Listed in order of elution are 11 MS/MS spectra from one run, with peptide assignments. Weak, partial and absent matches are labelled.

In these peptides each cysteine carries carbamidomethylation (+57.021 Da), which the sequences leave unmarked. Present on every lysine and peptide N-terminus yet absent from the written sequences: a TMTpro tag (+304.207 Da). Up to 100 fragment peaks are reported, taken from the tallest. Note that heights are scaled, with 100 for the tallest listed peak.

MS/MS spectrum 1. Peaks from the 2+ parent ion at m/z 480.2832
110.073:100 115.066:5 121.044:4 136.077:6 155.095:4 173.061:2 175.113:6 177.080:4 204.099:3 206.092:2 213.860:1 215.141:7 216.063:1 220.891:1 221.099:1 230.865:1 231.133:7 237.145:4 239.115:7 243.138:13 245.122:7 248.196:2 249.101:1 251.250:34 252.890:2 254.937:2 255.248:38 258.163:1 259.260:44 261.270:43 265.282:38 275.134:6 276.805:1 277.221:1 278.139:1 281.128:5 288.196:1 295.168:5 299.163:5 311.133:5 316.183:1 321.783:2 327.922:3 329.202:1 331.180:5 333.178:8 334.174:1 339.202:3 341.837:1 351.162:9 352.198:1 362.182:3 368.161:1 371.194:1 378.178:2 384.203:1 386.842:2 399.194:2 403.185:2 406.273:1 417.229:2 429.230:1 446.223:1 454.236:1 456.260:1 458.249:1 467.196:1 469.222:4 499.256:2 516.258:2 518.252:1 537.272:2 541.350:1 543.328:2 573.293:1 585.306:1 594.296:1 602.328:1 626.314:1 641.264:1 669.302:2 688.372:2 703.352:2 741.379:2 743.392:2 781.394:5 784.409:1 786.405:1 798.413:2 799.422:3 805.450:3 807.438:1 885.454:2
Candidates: not identified

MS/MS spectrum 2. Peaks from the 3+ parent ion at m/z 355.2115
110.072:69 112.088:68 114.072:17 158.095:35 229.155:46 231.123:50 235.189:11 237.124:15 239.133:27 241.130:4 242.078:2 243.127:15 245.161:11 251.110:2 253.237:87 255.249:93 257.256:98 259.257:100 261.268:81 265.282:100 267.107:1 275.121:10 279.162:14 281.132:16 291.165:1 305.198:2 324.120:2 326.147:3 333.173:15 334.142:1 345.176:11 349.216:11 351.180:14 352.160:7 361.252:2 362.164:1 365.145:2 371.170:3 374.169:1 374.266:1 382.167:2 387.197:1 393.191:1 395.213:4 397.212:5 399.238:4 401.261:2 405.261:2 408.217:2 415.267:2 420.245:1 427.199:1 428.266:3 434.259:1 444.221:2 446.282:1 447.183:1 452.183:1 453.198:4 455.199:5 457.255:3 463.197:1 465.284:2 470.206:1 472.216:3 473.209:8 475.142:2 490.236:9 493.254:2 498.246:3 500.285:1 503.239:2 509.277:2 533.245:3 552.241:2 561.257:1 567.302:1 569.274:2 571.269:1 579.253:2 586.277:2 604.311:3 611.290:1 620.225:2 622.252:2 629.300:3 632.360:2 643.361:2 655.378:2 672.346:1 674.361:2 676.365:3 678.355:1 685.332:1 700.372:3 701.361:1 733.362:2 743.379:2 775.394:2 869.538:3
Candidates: unassigned

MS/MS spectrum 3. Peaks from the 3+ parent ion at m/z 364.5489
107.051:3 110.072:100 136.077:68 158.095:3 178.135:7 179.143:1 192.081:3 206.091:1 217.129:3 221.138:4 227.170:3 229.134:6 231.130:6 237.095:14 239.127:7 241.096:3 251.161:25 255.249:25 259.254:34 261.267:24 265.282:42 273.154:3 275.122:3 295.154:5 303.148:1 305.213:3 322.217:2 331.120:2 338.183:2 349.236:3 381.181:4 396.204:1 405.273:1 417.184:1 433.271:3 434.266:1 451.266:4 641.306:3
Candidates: unidentified

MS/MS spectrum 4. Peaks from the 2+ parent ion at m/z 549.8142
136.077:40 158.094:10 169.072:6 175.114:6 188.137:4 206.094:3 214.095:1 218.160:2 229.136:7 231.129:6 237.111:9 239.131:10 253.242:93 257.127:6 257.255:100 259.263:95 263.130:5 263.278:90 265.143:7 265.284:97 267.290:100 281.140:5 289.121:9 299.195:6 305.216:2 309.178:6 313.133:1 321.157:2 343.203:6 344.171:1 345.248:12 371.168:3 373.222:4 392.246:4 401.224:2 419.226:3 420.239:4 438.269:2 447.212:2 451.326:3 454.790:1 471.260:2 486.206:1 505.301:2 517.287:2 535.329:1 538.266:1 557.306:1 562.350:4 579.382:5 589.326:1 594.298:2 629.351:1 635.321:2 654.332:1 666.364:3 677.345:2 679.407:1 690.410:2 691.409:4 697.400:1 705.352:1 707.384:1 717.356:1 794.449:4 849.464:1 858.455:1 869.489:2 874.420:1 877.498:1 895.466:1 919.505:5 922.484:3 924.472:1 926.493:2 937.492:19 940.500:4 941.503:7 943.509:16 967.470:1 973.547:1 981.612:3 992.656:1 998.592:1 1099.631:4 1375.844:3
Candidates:
1. SLGQAYR (prob. 0.55)
Ion assignments:
| m/z | ion |
|---|---|
| 136.077 | imm Y |
| 158.094 | y1-NH3 |
| 305.216 | whole tag |
| 321.157 | y2-NH3 |
| 392.246 | b1 |
| 562.350 | b3 |
| 594.298 | y5 |
| 690.410 | b4 |
| 707.384 | y6 |

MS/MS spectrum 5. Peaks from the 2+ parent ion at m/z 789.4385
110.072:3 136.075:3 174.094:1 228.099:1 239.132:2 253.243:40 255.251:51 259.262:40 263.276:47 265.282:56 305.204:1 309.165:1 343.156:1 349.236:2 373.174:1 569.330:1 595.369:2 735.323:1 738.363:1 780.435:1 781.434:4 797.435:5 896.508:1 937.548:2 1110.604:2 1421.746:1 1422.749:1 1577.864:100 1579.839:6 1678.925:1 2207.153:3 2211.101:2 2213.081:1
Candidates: none found

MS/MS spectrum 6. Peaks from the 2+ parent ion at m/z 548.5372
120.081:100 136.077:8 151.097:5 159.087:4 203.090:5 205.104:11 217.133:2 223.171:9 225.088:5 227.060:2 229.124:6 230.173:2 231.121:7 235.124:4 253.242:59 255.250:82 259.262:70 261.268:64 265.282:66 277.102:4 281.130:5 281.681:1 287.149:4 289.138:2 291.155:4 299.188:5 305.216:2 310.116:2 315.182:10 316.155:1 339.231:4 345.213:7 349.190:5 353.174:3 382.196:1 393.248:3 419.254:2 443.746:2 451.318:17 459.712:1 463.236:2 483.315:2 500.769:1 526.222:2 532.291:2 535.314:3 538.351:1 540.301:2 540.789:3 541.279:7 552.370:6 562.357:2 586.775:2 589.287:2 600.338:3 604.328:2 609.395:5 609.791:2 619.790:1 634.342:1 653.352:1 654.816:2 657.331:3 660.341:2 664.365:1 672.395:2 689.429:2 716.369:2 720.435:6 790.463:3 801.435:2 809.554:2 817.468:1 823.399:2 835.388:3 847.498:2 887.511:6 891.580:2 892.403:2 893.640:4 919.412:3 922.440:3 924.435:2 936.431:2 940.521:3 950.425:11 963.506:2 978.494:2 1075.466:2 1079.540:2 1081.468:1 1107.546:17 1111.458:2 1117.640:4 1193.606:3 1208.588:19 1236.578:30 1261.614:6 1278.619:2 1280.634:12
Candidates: unidentified

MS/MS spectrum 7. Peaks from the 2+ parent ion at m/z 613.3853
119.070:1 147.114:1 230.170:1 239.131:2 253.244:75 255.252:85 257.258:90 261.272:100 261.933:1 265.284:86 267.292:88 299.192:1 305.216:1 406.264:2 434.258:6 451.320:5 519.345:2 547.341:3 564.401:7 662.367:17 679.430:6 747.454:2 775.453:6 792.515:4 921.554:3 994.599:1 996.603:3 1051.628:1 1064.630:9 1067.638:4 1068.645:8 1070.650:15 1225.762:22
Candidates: none found

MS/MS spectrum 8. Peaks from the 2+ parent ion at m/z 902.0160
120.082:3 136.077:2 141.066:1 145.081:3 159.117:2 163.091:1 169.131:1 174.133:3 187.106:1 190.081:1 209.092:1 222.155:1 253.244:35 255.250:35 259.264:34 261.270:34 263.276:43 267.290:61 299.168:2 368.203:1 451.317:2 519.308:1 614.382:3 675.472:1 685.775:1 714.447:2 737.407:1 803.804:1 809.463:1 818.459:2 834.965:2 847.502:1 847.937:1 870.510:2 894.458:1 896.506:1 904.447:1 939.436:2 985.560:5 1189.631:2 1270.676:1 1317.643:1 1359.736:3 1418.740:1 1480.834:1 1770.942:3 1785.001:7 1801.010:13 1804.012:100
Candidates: unidentified

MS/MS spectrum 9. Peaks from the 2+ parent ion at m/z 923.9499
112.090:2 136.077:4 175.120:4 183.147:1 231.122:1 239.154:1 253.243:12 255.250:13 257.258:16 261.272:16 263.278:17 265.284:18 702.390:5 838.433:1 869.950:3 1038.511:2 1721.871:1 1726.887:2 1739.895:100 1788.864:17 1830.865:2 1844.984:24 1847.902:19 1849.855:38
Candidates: none found

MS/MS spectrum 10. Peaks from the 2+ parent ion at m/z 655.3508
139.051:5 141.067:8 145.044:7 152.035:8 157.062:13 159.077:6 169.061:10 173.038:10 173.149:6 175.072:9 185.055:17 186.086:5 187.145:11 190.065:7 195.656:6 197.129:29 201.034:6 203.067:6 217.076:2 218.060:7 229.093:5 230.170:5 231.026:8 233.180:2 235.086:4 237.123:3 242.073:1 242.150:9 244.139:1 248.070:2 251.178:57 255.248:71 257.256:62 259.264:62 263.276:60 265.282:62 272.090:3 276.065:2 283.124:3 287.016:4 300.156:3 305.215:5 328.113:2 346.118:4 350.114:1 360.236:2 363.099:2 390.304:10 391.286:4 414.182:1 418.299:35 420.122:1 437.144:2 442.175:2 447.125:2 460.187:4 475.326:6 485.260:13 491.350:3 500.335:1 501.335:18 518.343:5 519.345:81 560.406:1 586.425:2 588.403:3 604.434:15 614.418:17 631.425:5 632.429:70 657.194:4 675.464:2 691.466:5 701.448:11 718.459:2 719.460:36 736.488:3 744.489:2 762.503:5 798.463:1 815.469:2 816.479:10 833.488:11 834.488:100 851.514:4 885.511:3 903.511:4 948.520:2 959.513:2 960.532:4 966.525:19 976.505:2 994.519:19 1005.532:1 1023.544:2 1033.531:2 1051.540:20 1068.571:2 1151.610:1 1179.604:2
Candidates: no peptide assigned
Part of the spectrum fits: ITISDCGQL, 2+, precursor 655.85. Ions: b2 519.345, b3 632.429, b4 719.460, b5 834.488, b6 994.519, b7 1051.540, b8 1179.604

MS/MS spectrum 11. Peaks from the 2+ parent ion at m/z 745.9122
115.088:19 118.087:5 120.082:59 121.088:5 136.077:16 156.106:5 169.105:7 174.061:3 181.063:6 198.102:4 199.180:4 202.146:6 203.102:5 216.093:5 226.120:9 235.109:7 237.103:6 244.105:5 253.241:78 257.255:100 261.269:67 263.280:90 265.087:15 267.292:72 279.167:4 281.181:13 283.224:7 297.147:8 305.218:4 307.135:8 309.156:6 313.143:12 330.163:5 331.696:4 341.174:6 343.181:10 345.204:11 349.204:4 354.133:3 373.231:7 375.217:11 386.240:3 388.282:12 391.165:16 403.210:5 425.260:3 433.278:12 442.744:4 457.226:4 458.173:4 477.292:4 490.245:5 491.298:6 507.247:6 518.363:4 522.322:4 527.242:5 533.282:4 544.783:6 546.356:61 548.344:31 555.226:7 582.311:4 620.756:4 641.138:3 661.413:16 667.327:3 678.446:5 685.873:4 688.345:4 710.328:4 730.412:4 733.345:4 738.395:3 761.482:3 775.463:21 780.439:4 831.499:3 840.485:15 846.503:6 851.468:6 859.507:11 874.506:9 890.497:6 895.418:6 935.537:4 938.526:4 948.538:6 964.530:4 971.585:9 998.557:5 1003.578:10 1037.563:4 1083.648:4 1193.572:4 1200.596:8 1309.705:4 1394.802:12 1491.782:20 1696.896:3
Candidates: unassigned

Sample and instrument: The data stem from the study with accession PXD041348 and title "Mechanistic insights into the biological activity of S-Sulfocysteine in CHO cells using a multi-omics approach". Sample origin: Cricetulus griseus. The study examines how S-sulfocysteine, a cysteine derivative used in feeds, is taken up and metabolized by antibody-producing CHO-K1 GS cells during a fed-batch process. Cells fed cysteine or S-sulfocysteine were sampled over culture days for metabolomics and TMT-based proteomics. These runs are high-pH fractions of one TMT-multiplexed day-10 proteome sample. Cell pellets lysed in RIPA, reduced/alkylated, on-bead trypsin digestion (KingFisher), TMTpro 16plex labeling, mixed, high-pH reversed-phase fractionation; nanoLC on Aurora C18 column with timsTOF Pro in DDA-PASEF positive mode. Sample conditions: run type: fraction series; strain: CHO-K1 GS; material: cells; extract: tryptic peptides, high pH reversed-phase fraction; fraction: fraction 2. For digestion, trypsin was used. Acquired on timsTOF Pro.